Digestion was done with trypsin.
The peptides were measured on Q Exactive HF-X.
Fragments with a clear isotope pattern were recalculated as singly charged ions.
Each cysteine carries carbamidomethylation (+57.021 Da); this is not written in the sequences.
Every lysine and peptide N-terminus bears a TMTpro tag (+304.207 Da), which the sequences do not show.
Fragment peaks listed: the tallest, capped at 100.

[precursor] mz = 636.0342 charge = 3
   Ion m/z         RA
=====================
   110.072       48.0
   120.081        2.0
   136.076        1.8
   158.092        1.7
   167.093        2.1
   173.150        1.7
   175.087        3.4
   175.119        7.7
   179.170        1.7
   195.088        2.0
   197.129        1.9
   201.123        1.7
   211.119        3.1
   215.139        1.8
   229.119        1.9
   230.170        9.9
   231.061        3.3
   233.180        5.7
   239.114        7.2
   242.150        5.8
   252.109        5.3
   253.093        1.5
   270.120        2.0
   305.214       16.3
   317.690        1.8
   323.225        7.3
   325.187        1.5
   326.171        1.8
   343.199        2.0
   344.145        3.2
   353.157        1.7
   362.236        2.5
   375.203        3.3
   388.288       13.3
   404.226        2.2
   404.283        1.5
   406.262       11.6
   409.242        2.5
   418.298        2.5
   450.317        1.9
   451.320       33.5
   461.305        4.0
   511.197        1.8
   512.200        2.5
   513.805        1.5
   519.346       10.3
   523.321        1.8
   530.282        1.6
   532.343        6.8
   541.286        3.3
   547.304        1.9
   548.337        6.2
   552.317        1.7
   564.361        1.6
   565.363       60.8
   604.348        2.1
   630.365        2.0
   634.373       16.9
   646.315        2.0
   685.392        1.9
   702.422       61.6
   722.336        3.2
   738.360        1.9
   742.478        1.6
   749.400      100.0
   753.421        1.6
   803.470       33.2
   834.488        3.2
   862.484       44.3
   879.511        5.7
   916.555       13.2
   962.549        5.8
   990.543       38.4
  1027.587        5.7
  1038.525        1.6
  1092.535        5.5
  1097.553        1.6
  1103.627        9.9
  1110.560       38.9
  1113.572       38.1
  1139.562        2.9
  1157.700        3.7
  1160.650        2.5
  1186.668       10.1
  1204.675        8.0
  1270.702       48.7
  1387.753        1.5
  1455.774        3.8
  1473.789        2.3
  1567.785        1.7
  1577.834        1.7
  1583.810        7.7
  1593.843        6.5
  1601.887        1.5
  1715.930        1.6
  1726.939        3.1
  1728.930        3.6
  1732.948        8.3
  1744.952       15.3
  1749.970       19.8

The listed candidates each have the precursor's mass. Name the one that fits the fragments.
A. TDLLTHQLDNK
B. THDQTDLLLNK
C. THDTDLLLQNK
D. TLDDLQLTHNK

Option D, TLDDLQLTHNK.

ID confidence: confident, 99%
Peaks accounted for:
mz,ion
451.320,y1
565.363,y2
702.422,y3
803.470,y4
916.555,y5
1157.700,y7
1387.753,y9
406.262,b1
519.346,b2
634.373,b3
749.400,b4
862.484,b5
990.543,b6
1103.627,b7
1204.675,b8
1455.774,b10
548.337,y2-NH3
685.392,y3-NH3
343.199,y3-NH3(2+)
1027.587,y6-NH3
513.805,y6-H2O(2+)
1186.668,b8-H2O
834.488,a5
962.549,a6
630.365,precursor-NH3(3+)
197.129,internal LT-H2O
201.123,internal LD-CO
211.119,internal TH-CO
215.139,internal LT
229.119,internal LD
231.061,internal DD
239.114,internal TH
242.150,internal LQ
252.109,internal HN
344.145,internal LDD
353.157,internal THN
110.072,H immonium
305.214,tag ion